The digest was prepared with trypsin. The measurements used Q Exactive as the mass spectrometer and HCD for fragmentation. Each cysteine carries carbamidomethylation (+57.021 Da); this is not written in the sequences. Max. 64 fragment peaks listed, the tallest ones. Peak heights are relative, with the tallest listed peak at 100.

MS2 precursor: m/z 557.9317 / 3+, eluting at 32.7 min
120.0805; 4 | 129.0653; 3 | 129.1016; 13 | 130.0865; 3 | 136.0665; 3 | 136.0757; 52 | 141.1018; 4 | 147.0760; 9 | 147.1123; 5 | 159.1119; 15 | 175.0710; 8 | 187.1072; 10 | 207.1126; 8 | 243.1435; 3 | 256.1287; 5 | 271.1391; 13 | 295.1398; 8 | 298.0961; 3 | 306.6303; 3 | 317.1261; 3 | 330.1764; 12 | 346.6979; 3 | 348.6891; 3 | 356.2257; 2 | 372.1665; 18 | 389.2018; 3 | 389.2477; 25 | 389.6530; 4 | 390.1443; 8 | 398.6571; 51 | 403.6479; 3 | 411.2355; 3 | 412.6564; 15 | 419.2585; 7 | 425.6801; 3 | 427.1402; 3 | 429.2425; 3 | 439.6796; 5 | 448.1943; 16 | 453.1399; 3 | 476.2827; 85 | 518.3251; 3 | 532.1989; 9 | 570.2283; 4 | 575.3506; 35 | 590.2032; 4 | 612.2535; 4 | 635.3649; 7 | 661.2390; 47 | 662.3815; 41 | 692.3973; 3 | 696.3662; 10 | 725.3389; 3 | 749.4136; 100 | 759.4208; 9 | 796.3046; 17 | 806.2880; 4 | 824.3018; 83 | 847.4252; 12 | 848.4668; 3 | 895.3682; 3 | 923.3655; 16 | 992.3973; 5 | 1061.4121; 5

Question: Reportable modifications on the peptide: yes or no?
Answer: Yes, it carries a diglycine remnant of ubiquitin on K12.

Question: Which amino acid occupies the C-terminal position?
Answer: Residue: lysine (K).

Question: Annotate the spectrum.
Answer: 147.1123 (y1 +K) | 389.2477 (y2 +K(gg)) | 476.2827 (y3 +S) | 575.3506 (y4 +V) | 662.3815 (y5 +S) | 749.4136 (y6 +S) | 372.1665 (b3 +SFH) | 532.1989 (b4 +C) | 661.2390 (b5 +E) | 824.3018 (b6 +Y) | 412.6564 (b6++) | 923.3655 (b7 +V) | 129.1016 (y1-H2O) | 130.0865 (y1-NH3) | 806.2880 (b6-H2O) | 403.6479 (b6-H2O++) | 992.3973 (b8-H2O) | 207.1126 (a2) | 796.3046 (a6) | 147.0760 (int. SS-CO) | 159.1119 (int. VS-CO) | 175.0710 (int. SS) | 187.1072 (int. VS) | 298.0961 (int. HC) | 330.1764 (int. SK(gg)) | 411.2355 (int. VSK(gg)-H2O) | 427.1402 (int. HCE) | 429.2425 (int. VSK(gg)) | 453.1399 (int. CEY) | 590.2032 (int. HCEY) | 120.0805 (F immonium) | 136.0757 (Y immonium)

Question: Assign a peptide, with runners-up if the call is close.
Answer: SFHCEYVSSVSK(gg)K (secure)

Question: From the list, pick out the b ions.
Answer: b3, b4, b5, b6 and b7.

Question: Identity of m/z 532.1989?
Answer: At m/z 532.1989: b4, corresponding to the first 4 residues (SFHC), charge 1+.

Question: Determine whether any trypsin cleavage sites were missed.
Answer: No missed cleavages.